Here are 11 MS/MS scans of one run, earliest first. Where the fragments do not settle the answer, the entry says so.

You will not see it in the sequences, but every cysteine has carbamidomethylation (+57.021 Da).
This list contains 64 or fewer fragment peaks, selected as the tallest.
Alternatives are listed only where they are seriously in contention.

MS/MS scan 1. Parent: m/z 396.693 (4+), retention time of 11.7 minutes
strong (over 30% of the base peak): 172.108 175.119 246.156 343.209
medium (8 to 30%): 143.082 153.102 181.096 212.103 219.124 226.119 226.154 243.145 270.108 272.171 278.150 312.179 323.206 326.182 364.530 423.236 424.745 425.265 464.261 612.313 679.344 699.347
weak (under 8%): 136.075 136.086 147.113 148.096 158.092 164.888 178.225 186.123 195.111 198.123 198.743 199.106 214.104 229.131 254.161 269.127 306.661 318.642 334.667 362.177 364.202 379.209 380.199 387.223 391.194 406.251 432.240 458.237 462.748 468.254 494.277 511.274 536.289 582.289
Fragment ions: 175.119: y1, 272.171: y2, 343.209: y3, 172.108: y3^2+, 458.237: y4, 278.150: y5^2+, 679.344: y12^2+, 158.092: y1-17, 254.161: y2-18, 326.182: y3-17, 199.106: a2
Rank 1: EPVAQM(+15.99)PLM(+15.99)PDAPR (probable, 90%)
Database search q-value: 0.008
From protein: Microtubule-associated serine/threonine-protein kinase 1 (Mast1, Q9R1L5)
Residues: 1463-1476
Species: Mus musculus

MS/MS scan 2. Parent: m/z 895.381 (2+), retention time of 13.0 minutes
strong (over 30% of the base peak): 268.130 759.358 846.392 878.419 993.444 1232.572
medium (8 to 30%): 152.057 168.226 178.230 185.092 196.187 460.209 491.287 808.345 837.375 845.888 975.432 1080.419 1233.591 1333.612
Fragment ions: 491.287: y4, 878.419: y8, 993.444: y9, 808.345: y15^2+, 460.209: b5, 975.432: y9-18, 1232.572: y12-98, 1333.612: y13-98, 759.358: y15-98^2+, 846.392: precursor-98^2+, 185.092: internal-SP
Rank 1: SSPSTGS(+79.97)LDSGNESKEK (probable, 85%)
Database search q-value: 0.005
From protein: Arf-GAP with coiled-coil, ANK repeat and PH domain-containing protein 2 (Acap2, Q6ZQK5)
Residues: 378-394
Species: Mus musculus

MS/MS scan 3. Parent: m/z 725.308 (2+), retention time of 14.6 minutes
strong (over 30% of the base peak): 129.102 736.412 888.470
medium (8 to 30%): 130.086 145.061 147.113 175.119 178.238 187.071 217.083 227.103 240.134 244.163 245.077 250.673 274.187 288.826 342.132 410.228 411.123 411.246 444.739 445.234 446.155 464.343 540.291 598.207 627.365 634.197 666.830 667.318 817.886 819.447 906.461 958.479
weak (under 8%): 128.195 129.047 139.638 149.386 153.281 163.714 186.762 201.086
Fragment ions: 175.119: y1, 274.187: y2, 411.246: y3, 540.291: y4, 736.412: y6, 145.061: b2, 446.155: b5, 819.447: y7-98, 410.228: y7-98^2+
Rank 1: SGDGEST(+79.97)PVEHVR (secure, 98%)
From protein: Cytoplasmic FMR1-interacting protein 1 (Cyfip1, Q7TMB8)
Residues: 1228-1240
Species: Mus musculus

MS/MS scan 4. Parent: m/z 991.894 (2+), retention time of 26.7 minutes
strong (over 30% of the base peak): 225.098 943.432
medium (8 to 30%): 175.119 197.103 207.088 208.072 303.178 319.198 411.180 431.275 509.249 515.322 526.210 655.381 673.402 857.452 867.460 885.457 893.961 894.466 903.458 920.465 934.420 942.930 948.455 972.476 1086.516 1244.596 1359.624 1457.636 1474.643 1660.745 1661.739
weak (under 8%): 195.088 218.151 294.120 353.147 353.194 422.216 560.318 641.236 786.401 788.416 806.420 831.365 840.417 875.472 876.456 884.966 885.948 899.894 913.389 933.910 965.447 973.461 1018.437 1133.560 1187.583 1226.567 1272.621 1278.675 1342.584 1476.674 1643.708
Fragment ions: 175.119: y1, 303.178: y3, 431.275: y4, 560.318: y5, 673.402: y6, 788.416: y7, 1342.584: y12, 225.098: b2, 411.180: b3, 526.210: b4, 641.236: b5, 655.381: y6-18, 857.452: y8-98, 972.476: y9-98, 1086.516: y10-98, 1187.583: y11-98, 1244.596: y12-98, 1359.624: y13-98, 1474.643: y14-98, 1660.745: y15-98, 207.088: b2-18, 197.103: a2, 1661.739: y15-98 M+1
Rank 1: SHWDDGTNDS(+79.97)DLEKGAR (probable, 85%)
From protein: Microtubule-associated protein 1A (Map1a, Q9QYR6)
Residues: 2073-2089
Species: Mus musculus

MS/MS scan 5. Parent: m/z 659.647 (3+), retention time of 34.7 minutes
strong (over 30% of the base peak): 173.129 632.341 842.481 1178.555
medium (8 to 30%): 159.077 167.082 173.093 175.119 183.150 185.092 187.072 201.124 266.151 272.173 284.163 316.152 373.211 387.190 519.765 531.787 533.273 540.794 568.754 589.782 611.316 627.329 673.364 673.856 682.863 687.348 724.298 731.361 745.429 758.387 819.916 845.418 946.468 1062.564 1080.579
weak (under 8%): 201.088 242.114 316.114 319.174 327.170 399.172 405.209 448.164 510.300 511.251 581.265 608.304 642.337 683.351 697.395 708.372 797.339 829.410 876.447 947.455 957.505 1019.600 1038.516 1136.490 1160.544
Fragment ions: 373.211: y3, 724.298: y6, 1178.555: y11, 589.782: y11^2+, 731.361: y14^2+, 201.124: b2, 316.152: b3, 387.190: b4, 627.329: b13^2+, 1080.579: y11-98, 1160.544: y11-18, 540.794: y11-98^2+, 581.265: y11-17^2+, 173.129: a2, 266.151: internal-PSV-18, 284.163: internal-PSV, 316.114: internal-DAE, 327.170: internal-PSAA
Rank 1: SLDAEPSVPSAAKPSS(+79.97)PEK (favoured, 70%); or SLDAEPSVPSAAKPS(+79.97)SPEK (outside chance, 20%)
From protein: Pogo transposable element with ZNF domain (Pogz, Q8BZH4)
Residues: 407-425
Species: Mus musculus

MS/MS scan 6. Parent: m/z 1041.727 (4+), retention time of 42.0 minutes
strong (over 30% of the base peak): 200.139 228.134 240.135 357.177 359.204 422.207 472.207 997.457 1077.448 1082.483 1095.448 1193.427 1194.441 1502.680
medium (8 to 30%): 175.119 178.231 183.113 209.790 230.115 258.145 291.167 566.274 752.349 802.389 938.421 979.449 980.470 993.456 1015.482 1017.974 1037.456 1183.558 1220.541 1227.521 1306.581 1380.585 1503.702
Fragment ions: 291.167: y3, 422.207: y4, 1082.483: y10, 1306.581: y12, 1502.680: y14, 980.470: y18^2+, 228.134: b2, 357.177: b3, 979.449: b18^2+, 200.139: a2, 1037.456: precursor-17^4+, 472.207: internal-PTGTD
Rank 1: NIEKPTGTDPAGRDS(+79.97)PIQSCQDLTPVSHSQSETQMGSK (outside chance, 35%); or NIEKPTGT(+79.97)DPAGRDSPIQSCQDLTPVSHSQSETQMGSK (outside chance, 10%); or NIEKPT(+79.97)GTDPAGRDSPIQSCQDLTPVSHSQSETQMGSK (outside chance, 10%)

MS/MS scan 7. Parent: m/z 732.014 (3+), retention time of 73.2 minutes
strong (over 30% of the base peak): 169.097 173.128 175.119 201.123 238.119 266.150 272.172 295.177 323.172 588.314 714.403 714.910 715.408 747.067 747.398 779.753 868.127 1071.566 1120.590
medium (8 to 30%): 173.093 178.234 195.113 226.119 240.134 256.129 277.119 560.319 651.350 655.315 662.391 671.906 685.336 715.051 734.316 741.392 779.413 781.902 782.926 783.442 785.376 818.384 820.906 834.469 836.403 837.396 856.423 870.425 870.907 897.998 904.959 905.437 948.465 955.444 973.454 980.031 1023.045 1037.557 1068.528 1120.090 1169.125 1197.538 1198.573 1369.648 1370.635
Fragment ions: 175.119: y1, 272.172: y2, 734.316: y12^2+, 201.123: b2, 655.315: y6-98, 818.384: y7-98, 955.444: y8-98, 1068.528: y9-98, 1369.648: y12-98, 685.336: y12-98^2+, 785.376: y14-98^2+, 820.906: y15-98^2+, 856.423: y16-98^2+, 904.959: y17-98^2+, 948.465: y18-98^2+, 173.128: a2, 238.119: internal-SPA-18, 240.134: internal-PAA, 256.129: internal-SPA
Rank 1: SLSPAATVTAELHYEQGS(+79.97)PR (secure, 99%)
From protein: Phospholipid transfer protein C2CD2L (C2cd2l, Q80X80)
Residues: 394-413
Species: Mus musculus

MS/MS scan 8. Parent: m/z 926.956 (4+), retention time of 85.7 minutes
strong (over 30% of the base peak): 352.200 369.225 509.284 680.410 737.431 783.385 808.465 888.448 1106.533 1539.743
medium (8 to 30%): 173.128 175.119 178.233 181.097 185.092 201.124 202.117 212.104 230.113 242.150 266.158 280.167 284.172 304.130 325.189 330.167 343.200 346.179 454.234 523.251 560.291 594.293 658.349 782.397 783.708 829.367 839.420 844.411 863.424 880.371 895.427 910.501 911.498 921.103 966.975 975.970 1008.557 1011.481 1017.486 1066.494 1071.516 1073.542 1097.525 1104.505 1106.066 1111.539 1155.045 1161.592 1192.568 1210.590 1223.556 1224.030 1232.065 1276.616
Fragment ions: 175.119: y1, 369.225: y3, 680.410: y6, 737.431: y7, 808.465: y8, 658.349: b6, 1232.065: b23^2+, 352.200: y3-17, 1106.066: y21-17^2+, 1071.516: b11-98, 966.975: b19-98^2+, 1223.556: b23-17^2+, 242.150: internal-LAG, 325.189: internal-PNL, 330.167: internal-ELS, 343.200: internal-ASLA, 346.179: internal-PTF
Rank 1: SAEKELSSAVS(+79.97)PPNLHSDTPTFSYASLAGPTIPPR (outside chance, 35%); or SAEKELSS(+79.97)AVSPPNLHSDTPTFSYASLAGPTIPPR (outside chance, 20%); or SAEKELS(+79.97)SAVSPPNLHSDTPTFSYASLAGPTIPPR (outside chance, 20%); or SAEKELSSAVSPPNLHSDTPTFSY(+79.97)ASLAGPTIPPR (outside chance, 10%)
From protein: Microtubule-associated protein 1A (Map1a, Q9QYR6)
Residues: 1983-2017
Species: Mus musculus

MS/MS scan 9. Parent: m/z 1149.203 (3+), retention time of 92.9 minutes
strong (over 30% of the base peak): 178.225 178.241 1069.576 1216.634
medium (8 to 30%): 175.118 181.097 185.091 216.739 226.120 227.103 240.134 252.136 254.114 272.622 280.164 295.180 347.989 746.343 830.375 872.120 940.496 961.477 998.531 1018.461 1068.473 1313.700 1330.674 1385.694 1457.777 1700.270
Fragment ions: 175.118: y1, 998.531: y9, 1069.576: y10, 1216.634: y11, 1457.777: y13, 961.477: y17^2+, 746.343: b6
Rank 1: (+42.01)-MDLKESPS(+79.97)EGSLQPS(+79.97)SIQIFANTSTLHGIR (outside chance, 10%); or (+42.01)-MDLKES(+79.97)PSEGSLQPS(+79.97)SIQIFANTSTLHGIR (outside chance, 10%); or (+42.01)-MDLKESPSEGS(+79.97)LQPS(+79.97)SIQIFANTSTLHGIR (outside chance, 10%); or (+42.01)-MDLKESPS(+79.97)EGSLQPSS(+79.97)IQIFANTSTLHGIR (outside chance, 5%)

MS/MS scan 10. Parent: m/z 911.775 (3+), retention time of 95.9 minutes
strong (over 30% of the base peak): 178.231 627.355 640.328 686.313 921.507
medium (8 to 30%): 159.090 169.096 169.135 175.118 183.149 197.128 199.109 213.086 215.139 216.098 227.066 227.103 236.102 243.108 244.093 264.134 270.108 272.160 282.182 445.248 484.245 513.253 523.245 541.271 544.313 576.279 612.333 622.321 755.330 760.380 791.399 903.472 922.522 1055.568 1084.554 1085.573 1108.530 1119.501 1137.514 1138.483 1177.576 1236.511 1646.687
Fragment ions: 686.313: y7, 270.108: b3, 541.271: b6, 640.328: b7, 921.507: b10, 1084.554: b11, 243.108: y2-18, 244.093: y2-17, 755.330: y8-98, 1137.514: y12-98, 523.245: b6-18, 622.321: b7-18, 612.333: a7, 272.160: internal-TGL, 282.182: internal-PLA, 445.248: internal-PLAY, 544.313: internal-PLAYV
Rank 1: GPDTGLVPLAYVTLTPTPSS(+79.97)PPGSSQN (uncertain, 40%); or GPDTGLVPLAYVTLTPT(+79.97)PSSPPGSSQN (outside chance, 25%); or GPDTGLVPLAYVTLT(+79.97)PTPSSPPGSSQN (outside chance, 15%)

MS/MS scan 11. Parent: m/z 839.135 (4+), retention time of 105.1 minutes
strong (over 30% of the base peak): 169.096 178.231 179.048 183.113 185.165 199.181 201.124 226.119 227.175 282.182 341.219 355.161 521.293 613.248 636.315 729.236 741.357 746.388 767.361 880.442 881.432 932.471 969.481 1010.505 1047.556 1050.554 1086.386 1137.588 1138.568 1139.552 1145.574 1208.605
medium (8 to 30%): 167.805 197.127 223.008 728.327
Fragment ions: 521.293: y5, 636.315: y6, 767.361: y7, 880.442: y8, 1050.554: y10, 1137.588: y11, 1208.605: y12, 729.236: b6, 1086.386: b9, 282.182: internal-PAI
Rank 1: TTTS(+79.97)EELEDMLESGNPAIFASGIIMDSSISK (outside chance, 35%); or T(+79.97)TTSEELEDMLESGNPAIFASGIIMDSSISK (outside chance, 20%); or TT(+79.97)TSEELEDMLESGNPAIFASGIIMDSSISK (outside chance, 20%); or TTT(+79.97)SEELEDMLESGNPAIFASGIIMDSSISK (outside chance, 15%)
From protein: Syntaxin-1A (Stx1a, O35526)
Residues: 159-189
Species: Mus musculus

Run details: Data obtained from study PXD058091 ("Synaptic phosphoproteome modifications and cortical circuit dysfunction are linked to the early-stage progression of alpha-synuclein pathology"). Material from Mus musculus was analysed. Digestion was done with trypsin. These are HCD spectra acquired on Orbitrap Fusion Lumos.